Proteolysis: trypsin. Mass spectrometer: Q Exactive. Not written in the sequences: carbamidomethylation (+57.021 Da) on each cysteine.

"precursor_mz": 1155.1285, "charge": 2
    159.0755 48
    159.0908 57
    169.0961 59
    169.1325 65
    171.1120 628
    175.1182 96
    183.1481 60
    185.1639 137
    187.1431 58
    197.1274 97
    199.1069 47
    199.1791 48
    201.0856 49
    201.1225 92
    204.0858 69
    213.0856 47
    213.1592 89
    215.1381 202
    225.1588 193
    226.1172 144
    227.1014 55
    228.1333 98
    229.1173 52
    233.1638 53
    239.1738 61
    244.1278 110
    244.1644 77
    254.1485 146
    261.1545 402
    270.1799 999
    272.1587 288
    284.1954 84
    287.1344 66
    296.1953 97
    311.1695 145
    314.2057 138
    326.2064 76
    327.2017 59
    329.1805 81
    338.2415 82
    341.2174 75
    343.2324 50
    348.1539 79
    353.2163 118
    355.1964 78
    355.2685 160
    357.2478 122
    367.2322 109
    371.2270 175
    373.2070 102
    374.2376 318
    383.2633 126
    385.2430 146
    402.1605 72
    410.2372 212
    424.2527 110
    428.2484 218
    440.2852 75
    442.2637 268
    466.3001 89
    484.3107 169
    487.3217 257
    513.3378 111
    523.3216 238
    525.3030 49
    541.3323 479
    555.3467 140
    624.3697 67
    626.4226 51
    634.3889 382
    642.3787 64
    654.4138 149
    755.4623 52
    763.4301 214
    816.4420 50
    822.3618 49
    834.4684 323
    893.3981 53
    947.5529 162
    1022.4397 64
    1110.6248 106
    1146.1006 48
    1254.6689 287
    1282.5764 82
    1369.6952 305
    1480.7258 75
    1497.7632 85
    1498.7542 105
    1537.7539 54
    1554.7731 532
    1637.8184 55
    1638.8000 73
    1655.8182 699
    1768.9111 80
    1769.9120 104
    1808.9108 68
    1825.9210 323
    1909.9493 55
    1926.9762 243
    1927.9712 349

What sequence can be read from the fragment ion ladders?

The precursor is at m/z 1155.1285, its charge is 2+, and its neutral mass is 2308.242 Da.

From a start of water plus a proton (19.018), the y ions read from the C-terminal end:
y2 261.1545: +242.1367 = a gap that may be E + L/I, or K + N (this step gives no order)
y3 374.2376: +113.0831 = L/I
y4 487.3217: +113.0841 = L/I
y5 634.3889: +147.0672 = F
y6 763.4301: +129.0412 = E
y7 834.4684: +71.0383 = A
y8 947.5529: +113.0845 = L/I
y(n) 1254.6689: +307.1160 = a gap that may be C(+57.02) + F (this step gives no order)
y(n) 1369.6952: +115.0263 = D
y(n) 1497.7632: +128.0680 = Q
y(n) 1554.7731: +57.0099 = G
y(n) 1655.8182: +101.0451 = T
y(n) 1768.9111: +113.0929 = L/I
y(n) 1825.9210: +57.0099 = G
y(n) 1926.9762: +101.0552 = T
Step from the last y ion to MH+: 382.27 = residues not identified by this step

The b series is read from the N-terminus and starts from a proton (1.007):
b2 171.1120: +170.1047 = a gap that may be A + V, or G + L/I (this step gives no order)
b3 270.1799: +99.0679 = V
b4 383.2633: +113.0834 = L/I
b5 484.3107: +101.0474 = T
b6 541.3323: +57.0216 = G
b7 654.4138: +113.0815 = L/I
b8 755.4623: +101.0485 = T

Result: <gap 170.1047>VLTGLTGQD<gap 307.1160>LAEFLL<gap 242.1367>, incomplete where a mass is shown. Each L may be isoleucine.

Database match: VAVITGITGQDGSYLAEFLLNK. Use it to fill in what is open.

Gap 170.1047 -> VA (170.106)
Gap 307.1160 -> GSY (307.117)
Gap 242.1367 -> NK (242.138)
Peptide mass: 2308.231 Da (calculated).

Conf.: very high
Annotation:
159.08 → internal-TG
171.11 → b_2
185.16 → internal-VI-CO
187.14 → internal-IT-CO
197.13 → internal-IT-H2O
201.09 → internal-AE
213.16 → internal-VI
215.14 → internal-IT
228.13 → internal-LN
244.13 → y_2-NH3
254.15 → internal-ITG-H2O
261.15 → y_2
270.18 → b_3
272.16 → internal-ITG
284.20 → internal-AVI
287.13 → internal-TGQ
296.20 → internal-VIT-H2O
314.21 → internal-VIT
329.18 → internal-GITG
341.22 → internal-LLN
348.15 → internal-AEF
355.27 → a_4
371.23 → internal-VITG
373.21 → internal-TGIT
374.24 → y_3
383.26 → b_4
385.24 → internal-AVIT
402.16 → internal-TGQD
466.30 → b_5-H2O
484.31 → b_5
487.32 → y_4
513.34 → a_6
523.32 → b_6-H2O
541.33 → b_6
626.42 → a_7
634.39 → y_5
654.41 → b_7
755.46 → b_8
763.43 → y_6
834.47 → y_7
947.55 → y_8
1254.67 → y_11
1369.70 → y_12
1480.73 → y_13-NH3
1497.76 → y_13
1498.75 → y_13 iso1
1537.75 → y_14-NH3
1554.77 → y_14
1637.82 → y_15-H2O
1638.80 → y_15-NH3
1655.82 → y_15
1768.91 → y_16
1769.91 → y_16 iso1
1808.91 → y_17-NH3
1825.92 → y_17
1909.95 → y_18-NH3
1926.98 → y_18
1927.97 → y_18 iso1